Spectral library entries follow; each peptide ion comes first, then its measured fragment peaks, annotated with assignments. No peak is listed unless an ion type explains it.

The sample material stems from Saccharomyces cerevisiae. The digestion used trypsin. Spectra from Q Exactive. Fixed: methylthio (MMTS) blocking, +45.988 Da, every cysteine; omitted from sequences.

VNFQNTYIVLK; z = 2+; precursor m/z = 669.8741
(101.0712,25) (Q immonium)
(120.0808,100) (F immonium)
(129.1022,56) (y1-H2O)
(130.0862,29) (y1-NH3)
(136.0755,60) (Y immonium)
(147.1126,61) (y1)
(186.1233,23) (a2)
(197.0923,31) (b2-NH3)
(214.1181,96) (b2)
(249.1595,17) (internal-YI-CO)
(260.1967,25) (y2)
(276.1337,24) (internal-FQ)
(277.1558,16) (internal-YI)
(359.2640,37) (y3)
(361.1884,23) (b3)
(379.1628,17) (internal-NTY)
(472.3490,22) (y4)
(492.2446,17) (internal-NTYI)
(635.4141,17) (y5)
(736.4539,17) (y6)
(850.5037,50) (y7)
(961.5423,21) (y8-NH3)
(978.5576,33) (y8)
(1125.6272,33) (y9)
Estimated probability: 0.99